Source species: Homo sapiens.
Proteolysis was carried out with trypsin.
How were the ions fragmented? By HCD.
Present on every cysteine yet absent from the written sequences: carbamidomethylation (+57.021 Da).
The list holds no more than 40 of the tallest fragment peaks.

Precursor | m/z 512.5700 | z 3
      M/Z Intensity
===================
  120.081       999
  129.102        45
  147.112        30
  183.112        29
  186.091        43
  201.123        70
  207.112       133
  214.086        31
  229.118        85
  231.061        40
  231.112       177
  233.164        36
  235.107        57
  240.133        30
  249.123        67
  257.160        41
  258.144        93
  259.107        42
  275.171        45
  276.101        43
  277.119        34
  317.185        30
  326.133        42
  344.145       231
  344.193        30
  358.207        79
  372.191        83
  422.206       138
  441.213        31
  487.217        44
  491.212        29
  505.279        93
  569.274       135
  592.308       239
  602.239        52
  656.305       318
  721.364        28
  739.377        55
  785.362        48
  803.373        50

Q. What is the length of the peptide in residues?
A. The peptide has 12 residues.

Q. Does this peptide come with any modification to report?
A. Yes, this peptide has oxidation on M10.

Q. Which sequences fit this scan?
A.
- EFLDDLFSFM(+15.99)QK [90%]

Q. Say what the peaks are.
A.
m/z 120.081: F immonium
m/z 656.305: y(5)
m/z 592.308: y(5)-CH4SO
m/z 344.145: internal LDD
m/z 422.206: y(3)
m/z 569.274: y(4)
m/z 207.112: internal FS-CO
m/z 258.144: y(2)-NH3
m/z 505.279: y(4)-CH4SO
m/z 229.118: internal LD
m/z 372.191: b(3)-H2O
m/z 358.207: y(3)-CH4SO
m/z 201.123: internal LD-CO
m/z 249.123: a(2)
m/z 235.107: internal FS
m/z 739.377: y(6)-CH4SO
m/z 602.239: b(5)-H2O
m/z 803.373: y(6)
m/z 785.362: y(6)-H2O
m/z 129.102: y(1)-H2O
m/z 275.171: y(2)
m/z 487.217: b(4)-H2O
m/z 276.101: internal M(+15.99)Q
m/z 259.107: b(2)-H2O
m/z 257.160: y(2)-H2O
m/z 231.061: internal DD
m/z 277.119: b(2)
m/z 147.112: y(1)
m/z 491.212: internal FLDD